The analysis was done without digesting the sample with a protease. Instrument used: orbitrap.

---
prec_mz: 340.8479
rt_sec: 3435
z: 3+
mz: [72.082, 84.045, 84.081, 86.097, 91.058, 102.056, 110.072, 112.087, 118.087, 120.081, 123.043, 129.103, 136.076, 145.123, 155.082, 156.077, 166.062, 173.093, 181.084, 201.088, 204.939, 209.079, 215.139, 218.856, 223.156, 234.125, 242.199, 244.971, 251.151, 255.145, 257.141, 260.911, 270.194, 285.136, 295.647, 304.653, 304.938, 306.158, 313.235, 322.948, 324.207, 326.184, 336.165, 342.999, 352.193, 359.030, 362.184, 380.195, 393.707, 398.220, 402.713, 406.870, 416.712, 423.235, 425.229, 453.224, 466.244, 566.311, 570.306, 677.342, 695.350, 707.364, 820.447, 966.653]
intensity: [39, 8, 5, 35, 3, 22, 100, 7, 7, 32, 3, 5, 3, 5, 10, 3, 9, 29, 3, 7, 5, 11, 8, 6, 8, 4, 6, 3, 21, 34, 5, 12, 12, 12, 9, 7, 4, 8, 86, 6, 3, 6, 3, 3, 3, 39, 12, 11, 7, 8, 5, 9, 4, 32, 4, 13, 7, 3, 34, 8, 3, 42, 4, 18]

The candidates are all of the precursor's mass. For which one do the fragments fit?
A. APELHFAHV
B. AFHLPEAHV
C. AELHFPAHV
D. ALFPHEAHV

Choice C (AELHFPAHV). Matched b and y ions stand at 4 for A, 5 for B, 9 for C and 5 for D.

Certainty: firm
Peak annotations:
m/z 118.09: y1 +V
m/z 255.15: y2 +H
m/z 326.18: y3 +A
m/z 423.24: y4 +P
m/z 570.31: y5 +F
m/z 707.36: y6 +H
m/z 820.45: y7 +L
m/z 201.09: b2 +AE
m/z 695.35: b6
m/z 466.24: y8-H2O 2+
m/z 677.34: b6-H2O
m/z 173.09: a2
m/z 223.16: internal-LH-CO
m/z 251.15: internal-LH
m/z 257.14: internal-HF-CO
m/z 285.14: internal-HF
m/z 306.16: internal-PAH
m/z 362.18: internal-ELH-H2O
m/z 380.20: internal-ELH
m/z 398.22: internal-LHF
m/z 453.22: internal-HFPA
m/z 72.08: imm V
m/z 84.05: imm E-H2O
m/z 86.10: imm L/I
m/z 102.06: imm E
m/z 110.07: imm H
m/z 120.08: imm F